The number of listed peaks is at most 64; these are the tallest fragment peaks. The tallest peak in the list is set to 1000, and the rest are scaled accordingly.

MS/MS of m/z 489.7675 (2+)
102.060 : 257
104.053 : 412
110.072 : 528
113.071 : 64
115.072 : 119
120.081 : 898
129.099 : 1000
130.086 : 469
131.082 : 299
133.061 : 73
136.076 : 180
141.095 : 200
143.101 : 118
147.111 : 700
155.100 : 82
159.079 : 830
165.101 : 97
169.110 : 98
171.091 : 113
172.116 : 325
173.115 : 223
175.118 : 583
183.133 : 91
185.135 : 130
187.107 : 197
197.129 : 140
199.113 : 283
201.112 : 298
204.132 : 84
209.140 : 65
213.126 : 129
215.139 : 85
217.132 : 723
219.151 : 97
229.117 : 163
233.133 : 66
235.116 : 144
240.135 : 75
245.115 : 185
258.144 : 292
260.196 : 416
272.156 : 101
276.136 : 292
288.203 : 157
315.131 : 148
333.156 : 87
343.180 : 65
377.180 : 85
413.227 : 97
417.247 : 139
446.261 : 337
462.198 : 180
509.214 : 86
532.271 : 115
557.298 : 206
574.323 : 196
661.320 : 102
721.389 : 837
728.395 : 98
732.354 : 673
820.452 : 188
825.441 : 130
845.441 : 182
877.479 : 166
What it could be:
1. TGVFQGEIK 99%
PTMs: none
Molecular formula: C44H71N11O14
Calculated monoisotopic mass: 977.5182 Da
Matched intensity: 40%
Bond coverage: 7 of 8
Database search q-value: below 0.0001
Precursor neutral mass: 977.520 Da
Order not shown by the fragments: G6-E7
Peak annotations:
102.060 : 257 <?>
104.053 : 412 <?>
110.072 : 528 <?>
113.071 : 64 <?>
115.072 : 119 <?>
120.081 : 898 <immonium F>
129.099 : 1000 <?>
130.086 : 469 <y1-NH3+>
131.082 : 299 <a2+>
133.061 : 73 <?>
136.076 : 180 <?>
141.095 : 200 <?>
143.101 : 118 <?>
147.111 : 700 <y1+>
155.100 : 82 <?>
159.079 : 830 <b2+>
165.101 : 97 <?>
169.110 : 98 <?>
171.091 : 113 <?>
172.116 : 325 <?>
173.115 : 223 <?>
175.118 : 583 <?>
183.133 : 91 <?>
185.135 : 130 <?>
187.107 : 197 <?>
197.129 : 140 <?>
199.113 : 283 <?>
201.112 : 298 <?>
204.132 : 84 <?>
209.140 : 65 <?>
213.126 : 129 <?>
215.139 : 85 <?>
217.132 : 723 <?>
219.151 : 97 <?>
229.117 : 163 <?>
233.133 : 66 <?>
235.116 : 144 <?>
240.135 : 75 <b3-H2O+>
245.115 : 185 <?>
258.144 : 292 <b3+>
260.196 : 416 <y2+>
272.156 : 101 <?>
276.136 : 292 <?>
288.203 : 157 <?>
315.131 : 148 <internal QGE>
333.156 : 87 <internal FQG>
343.180 : 65 <?>
377.180 : 85 <?>
413.227 : 97 <?>
417.247 : 139 <?>
446.261 : 337 <y4+>
462.198 : 180 <internal FQGE>
509.214 : 86 <?>
532.271 : 115 <?>
557.298 : 206 <y5-NH3+>
574.323 : 196 <y5+>
661.320 : 102 <?>
721.389 : 837 <y6+>
728.395 : 98 <?>
732.354 : 673 <?>
820.452 : 188 <y7+>
825.441 : 130 <?>
845.441 : 182 <?>
877.479 : 166 <y8+>
Likely also present: MLAEDELR, charge 2, m/z 488.74; its peaks: 175.12 = y1+ | 288.20 = y2+ | 417.25 = y3+ | 532.27 = y4+ | 661.32 = y5+ | 732.35 = y6+ | 845.44 = y7+

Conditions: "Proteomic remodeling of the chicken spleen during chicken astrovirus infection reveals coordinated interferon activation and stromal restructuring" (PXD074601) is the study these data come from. The biological source of the sample is Gallus gallus. Sample details: strain: specific-pathogen-free White Leghorn; material: spleen; time: 4 days post-infection. The proteins underwent trypsin digestion. The instrument used was Q Exactive.